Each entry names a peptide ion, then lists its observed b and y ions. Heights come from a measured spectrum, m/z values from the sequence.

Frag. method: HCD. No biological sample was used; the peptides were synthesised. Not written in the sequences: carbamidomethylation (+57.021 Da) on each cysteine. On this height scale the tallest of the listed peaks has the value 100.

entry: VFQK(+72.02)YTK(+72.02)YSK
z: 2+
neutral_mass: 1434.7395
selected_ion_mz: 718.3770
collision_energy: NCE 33
data:
  - mz: 147.113
    intensity: 12
    label: "y1"
  - mz: 234.145
    intensity: 26
    label: "y2"
  - mz: 247.144
    intensity: 25
    label: "b2"
  - mz: 375.203
    intensity: 16
    label: "b3"
  - mz: 397.208
    intensity: 36
    label: "y3"
  - mz: 431.221
    intensity: 2
    label: "y6 2+"
  - mz: 531.279
    intensity: 3
    label: "y7 2+"
  - mz: 575.319
    intensity: 7
    label: "b4"
  - mz: 595.309
    intensity: 6
    label: "y8 2+"
  - mz: 597.324
    intensity: 31
    label: "y4"
  - mz: 645.324
    intensity: 1
    label: "b9 2+"
  - mz: 668.843
    intensity: 5
    label: "y9 2+"
  - mz: 698.372
    intensity: 56
    label: "y5"
  - mz: 738.382
    intensity: 1
    label: "b5"
  - mz: 861.435
    intensity: 100
    label: "y6"
  - mz: 1061.551
    intensity: 87
    label: "y7"
  - mz: 1189.610
    intensity: 40
    label: "y8"
  - mz: 1336.678
    intensity: 9
    label: "y9"

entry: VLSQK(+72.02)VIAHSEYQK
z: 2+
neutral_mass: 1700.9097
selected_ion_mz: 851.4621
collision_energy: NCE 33
data:
  - mz: 147.113
    intensity: 24
    label: "y1"
  - mz: 213.160
    intensity: 59
    label: "b2"
  - mz: 275.171
    intensity: 14
    label: "y2"
  - mz: 300.192
    intensity: 25
    label: "b3"
  - mz: 428.250
    intensity: 17
    label: "b4"
  - mz: 438.235
    intensity: 36
    label: "y3"
  - mz: 567.277
    intensity: 12
    label: "y4"
  - mz: 628.366
    intensity: 33
    label: "b5"
  - mz: 637.841
    intensity: 12
    label: "y10 2+"
  - mz: 654.309
    intensity: 41
    label: "y5"
  - mz: 727.435
    intensity: 13
    label: "b6"
  - mz: 745.386
    intensity: 61
    label: "y12 2+"
  - mz: 791.368
    intensity: 71
    label: "y6"
  - mz: 801.928
    intensity: 18
    label: "y13 2+"
  - mz: 862.405
    intensity: 94
    label: "y7"
  - mz: 911.556
    intensity: 6
    label: "b8"
  - mz: 975.489
    intensity: 97
    label: "y8"
  - mz: 1048.615
    intensity: 9
    label: "b9"
  - mz: 1074.558
    intensity: 100
    label: "y9"
  - mz: 1264.690
    intensity: 10
    label: "b11"
  - mz: 1274.674
    intensity: 52
    label: "y10"
  - mz: 1402.733
    intensity: 6
    label: "y11"
  - mz: 1427.753
    intensity: 7
    label: "b12"
  - mz: 1489.765
    intensity: 43
    label: "y12"

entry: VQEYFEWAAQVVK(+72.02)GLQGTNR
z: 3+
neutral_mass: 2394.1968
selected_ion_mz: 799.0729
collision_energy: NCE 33
data:
  - mz: 175.119
    intensity: 21
    label: "y1"
  - mz: 228.134
    intensity: 24
    label: "b2"
  - mz: 289.162
    intensity: 6
    label: "y2"
  - mz: 357.177
    intensity: 16
    label: "b3"
  - mz: 390.210
    intensity: 5
    label: "y3"
  - mz: 447.231
    intensity: 34
    label: "y4"
  - mz: 473.259
    intensity: 6
    label: "y8 2+"
  - mz: 575.290
    intensity: 20
    label: "y5"
  - mz: 688.374
    intensity: 9
    label: "y6"
  - mz: 745.395
    intensity: 100
    label: "y7"
  - mz: 796.351
    intensity: 7
    label: "b6"
  - mz: 945.511
    intensity: 55
    label: "y8"
  - mz: 982.430
    intensity: 9
    label: "b7"
  - mz: 1044.580
    intensity: 52
    label: "y9"
  - mz: 1053.468
    intensity: 13
    label: "b8"
  - mz: 1124.505
    intensity: 8
    label: "b9"
  - mz: 1143.648
    intensity: 21
    label: "y10"
  - mz: 1271.707
    intensity: 8
    label: "y11"

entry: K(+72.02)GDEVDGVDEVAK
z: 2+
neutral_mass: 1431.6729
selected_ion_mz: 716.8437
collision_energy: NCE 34
data:
  - mz: 147.113
    intensity: 61
    label: "y1"
  - mz: 218.150
    intensity: 7
    label: "y2"
  - mz: 258.145
    intensity: 87
    label: "b2"
  - mz: 317.218
    intensity: 5
    label: "y3"
  - mz: 359.193
    intensity: 5
    label: "y7 2+"
  - mz: 446.261
    intensity: 11
    label: "y4"
  - mz: 466.240
    intensity: 4
    label: "y9 2+"
  - mz: 717.378
    intensity: 100
    label: "y7"
  - mz: 931.473
    intensity: 7
    label: "y9"

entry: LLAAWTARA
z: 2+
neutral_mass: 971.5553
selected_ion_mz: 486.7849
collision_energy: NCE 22
data:
  - mz: 227.175
    intensity: 46
    label: "b2"
  - mz: 246.156
    intensity: 1
    label: "y2"
  - mz: 298.213
    intensity: 20
    label: "b3"
  - mz: 302.664
    intensity: 3
    label: "y5 2+"
  - mz: 317.193
    intensity: 4
    label: "y3"
  - mz: 369.250
    intensity: 10
    label: "b4"
  - mz: 373.701
    intensity: 5
    label: "y7 2+"
  - mz: 418.241
    intensity: 14
    label: "y4"
  - mz: 430.243
    intensity: 4
    label: "y8 2+"
  - mz: 442.261
    intensity: 5
    label: "b8 2+"
  - mz: 555.329
    intensity: 3
    label: "b5"
  - mz: 604.320
    intensity: 33
    label: "y5"
  - mz: 675.357
    intensity: 27
    label: "y6"
  - mz: 746.394
    intensity: 100
    label: "y7"
  - mz: 859.478
    intensity: 6
    label: "y8"

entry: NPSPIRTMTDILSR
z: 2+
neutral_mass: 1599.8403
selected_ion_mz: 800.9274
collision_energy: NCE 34
data:
  - mz: 175.119
    intensity: 100
    label: "y1"
  - mz: 262.151
    intensity: 4
    label: "y2"
  - mz: 375.235
    intensity: 6
    label: "y3"
  - mz: 488.319
    intensity: 45
    label: "y4"
  - mz: 704.394
    intensity: 32
    label: "y6"
  - mz: 897.461
    intensity: 13
    label: "b8"
  - mz: 1113.536
    intensity: 32
    label: "b10"
  - mz: 1226.620
    intensity: 20
    label: "b11"
  - mz: 1339.704
    intensity: 4
    label: "b12"
  - mz: 1426.736
    intensity: 12
    label: "b13"

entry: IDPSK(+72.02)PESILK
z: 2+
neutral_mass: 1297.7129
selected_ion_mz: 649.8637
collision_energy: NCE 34
data:
  - mz: 147.113
    intensity: 49
    label: "y1"
  - mz: 229.118
    intensity: 21
    label: "b2"
  - mz: 260.197
    intensity: 29
    label: "y2"
  - mz: 373.281
    intensity: 4
    label: "y3"
  - mz: 443.766
    intensity: 4
    label: "y7 2+"
  - mz: 460.313
    intensity: 15
    label: "y4"
  - mz: 535.808
    intensity: 85
    label: "y9 2+"
  - mz: 593.322
    intensity: 3
    label: "y10 2+"
  - mz: 613.319
    intensity: 4
    label: "b5"
  - mz: 686.408
    intensity: 100
    label: "y6"
  - mz: 886.524
    intensity: 22
    label: "y7"
  - mz: 973.556
    intensity: 34
    label: "y8"
  - mz: 1070.609
    intensity: 32
    label: "y9"
  - mz: 1185.636
    intensity: 3
    label: "y10"

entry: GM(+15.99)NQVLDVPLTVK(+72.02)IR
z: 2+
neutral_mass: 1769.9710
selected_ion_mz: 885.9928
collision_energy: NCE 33
data:
  - mz: 175.119
    intensity: 11
    label: "y1"
  - mz: 205.064
    intensity: 11
    label: "b2"
  - mz: 288.203
    intensity: 4
    label: "y2"
  - mz: 319.107
    intensity: 7
    label: "b3"
  - mz: 447.166
    intensity: 10
    label: "b4"
  - mz: 488.319
    intensity: 9
    label: "y3"
  - mz: 546.234
    intensity: 8
    label: "b5"
  - mz: 587.388
    intensity: 4
    label: "y4"
  - mz: 659.318
    intensity: 1
    label: "b6"
  - mz: 688.435
    intensity: 5
    label: "y5"
  - mz: 774.345
    intensity: 2
    label: "b7"
  - mz: 801.519
    intensity: 2
    label: "y6"
  - mz: 873.413
    intensity: 2
    label: "b8"
  - mz: 898.572
    intensity: 100
    label: "y7"
  - mz: 997.640
    intensity: 42
    label: "y8"
  - mz: 1112.667
    intensity: 45
    label: "y9"
  - mz: 1225.751
    intensity: 63
    label: "y10"
  - mz: 1324.820
    intensity: 25
    label: "y11"
  - mz: 1452.878
    intensity: 3
    label: "y12"

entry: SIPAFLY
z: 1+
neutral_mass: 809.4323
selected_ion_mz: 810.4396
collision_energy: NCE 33
data:
  - mz: 182.081
    intensity: 8
    label: "y1"
  - mz: 201.123
    intensity: 18
    label: "b2"
  - mz: 295.165
    intensity: 21
    label: "y2"
  - mz: 298.176
    intensity: 15
    label: "b3"
  - mz: 369.213
    intensity: 19
    label: "b4"
  - mz: 442.234
    intensity: 15
    label: "y3"
  - mz: 516.282
    intensity: 16
    label: "b5"
  - mz: 610.324
    intensity: 100
    label: "y5"

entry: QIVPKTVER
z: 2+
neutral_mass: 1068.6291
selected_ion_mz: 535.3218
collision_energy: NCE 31
data:
  - mz: 175.119
    intensity: 7
    label: "y1"
  - mz: 242.150
    intensity: 25
    label: "b2"
  - mz: 304.162
    intensity: 1
    label: "y2"
  - mz: 341.218
    intensity: 7
    label: "b3"
  - mz: 365.216
    intensity: 35
    label: "y6 2+"
  - mz: 403.230
    intensity: 2
    label: "y3"
  - mz: 414.751
    intensity: 11
    label: "y7 2+"
  - mz: 504.278
    intensity: 11
    label: "y4"
  - mz: 632.373
    intensity: 6
    label: "y5"
  - mz: 729.425
    intensity: 100
    label: "y6"
  - mz: 828.494
    intensity: 33
    label: "y7"
  - mz: 941.578
    intensity: 2
    label: "y8"

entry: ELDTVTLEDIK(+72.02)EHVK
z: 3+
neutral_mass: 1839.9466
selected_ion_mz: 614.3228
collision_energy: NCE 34
data:
  - mz: 147.113
    intensity: 39
    label: "y1"
  - mz: 243.134
    intensity: 20
    label: "b2"
  - mz: 246.181
    intensity: 14
    label: "y2"
  - mz: 356.703
    intensity: 3
    label: "y5 2+"
  - mz: 358.161
    intensity: 11
    label: "b3"
  - mz: 383.240
    intensity: 33
    label: "y3"
  - mz: 413.245
    intensity: 5
    label: "y6 2+"
  - mz: 459.209
    intensity: 15
    label: "b4"
  - mz: 470.759
    intensity: 6
    label: "y7 2+"
  - mz: 512.283
    intensity: 34
    label: "y4"
  - mz: 535.280
    intensity: 11
    label: "y8 2+"
  - mz: 558.277
    intensity: 9
    label: "b5"
  - mz: 591.822
    intensity: 18
    label: "y9 2+"
  - mz: 642.346
    intensity: 32
    label: "y10 2+"
  - mz: 659.325
    intensity: 4
    label: "b6"
  - mz: 691.880
    intensity: 9
    label: "y11 2+"
  - mz: 712.399
    intensity: 60
    label: "y5"
  - mz: 772.409
    intensity: 3
    label: "b7"
  - mz: 799.917
    intensity: 2
    label: "y13 2+"
  - mz: 825.483
    intensity: 32
    label: "y6"
  - mz: 901.451
    intensity: 2
    label: "b8"
  - mz: 940.510
    intensity: 75
    label: "y7"
  - mz: 1016.478
    intensity: 3
    label: "b9"
  - mz: 1069.552
    intensity: 100
    label: "y8"
  - mz: 1182.636
    intensity: 39
    label: "y9"
  - mz: 1283.684
    intensity: 34
    label: "y10"
  - mz: 1382.753
    intensity: 3
    label: "y11"

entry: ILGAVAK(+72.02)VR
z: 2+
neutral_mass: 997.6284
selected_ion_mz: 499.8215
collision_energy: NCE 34
data:
  - mz: 175.119
    intensity: 13
    label: "y1"
  - mz: 227.175
    intensity: 11
    label: "b2"
  - mz: 274.187
    intensity: 2
    label: "y2"
  - mz: 284.197
    intensity: 8
    label: "b3"
  - mz: 322.708
    intensity: 1
    label: "y5 2+"
  - mz: 355.234
    intensity: 2
    label: "b4"
  - mz: 474.303
    intensity: 5
    label: "y3"
  - mz: 545.341
    intensity: 22
    label: "y4"
  - mz: 644.409
    intensity: 17
    label: "y5"
  - mz: 715.446
    intensity: 7
    label: "y6"
  - mz: 772.468
    intensity: 100
    label: "y7"
  - mz: 885.552
    intensity: 19
    label: "y8"